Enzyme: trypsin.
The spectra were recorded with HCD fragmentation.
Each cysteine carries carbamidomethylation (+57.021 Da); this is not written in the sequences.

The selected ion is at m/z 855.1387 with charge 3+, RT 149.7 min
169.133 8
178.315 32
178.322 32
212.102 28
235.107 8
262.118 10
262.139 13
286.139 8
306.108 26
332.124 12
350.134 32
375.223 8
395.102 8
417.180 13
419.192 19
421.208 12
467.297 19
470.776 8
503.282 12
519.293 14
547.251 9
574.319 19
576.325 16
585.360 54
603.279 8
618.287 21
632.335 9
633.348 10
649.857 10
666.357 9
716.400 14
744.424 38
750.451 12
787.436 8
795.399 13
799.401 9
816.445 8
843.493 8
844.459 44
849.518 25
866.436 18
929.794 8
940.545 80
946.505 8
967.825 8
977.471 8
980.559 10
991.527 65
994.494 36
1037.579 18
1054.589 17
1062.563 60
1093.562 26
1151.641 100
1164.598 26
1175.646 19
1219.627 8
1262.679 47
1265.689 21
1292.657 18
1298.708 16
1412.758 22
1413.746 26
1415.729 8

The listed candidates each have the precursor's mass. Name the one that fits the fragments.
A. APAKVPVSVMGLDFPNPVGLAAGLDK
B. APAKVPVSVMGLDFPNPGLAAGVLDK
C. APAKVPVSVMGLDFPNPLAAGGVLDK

A; APAKVPVSVMGLDFPNPVGLAAGLDK.

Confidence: very high, 99%
Ion assignments: [(262.139, "y2"), (375.223, "y3"), (503.282, "y5"), (574.319, "y6"), (744.424, "y8"), (843.493, "y9"), (940.545, "y10"), (470.776, "y10++"), (1054.589, "y11"), (1151.641, "y12"), (576.325, "y12++"), (1298.708, "y13"), (649.857, "y13++"), (1413.746, "y14"), (467.297, "b5"), (750.451, "b8"), (849.518, "b9"), (980.559, "b10"), (1037.579, "b11"), (519.293, "b11++"), (1265.689, "b13"), (633.348, "b13++"), (1412.758, "b14"), (991.527, "y20-H2O++"), (212.102, "int(PN)"), (286.139, "int(GLD)"), (417.180, "int(MGLD)")]
Likely interfering peptide: FSDVSLAFGAMPLLDK (2+, m/z 855.94): b2 235.107, b3 350.134, y5 585.360, y6 716.400, y7 787.436, y8 844.459, y10 1062.563, y11 1175.646, y12 1262.679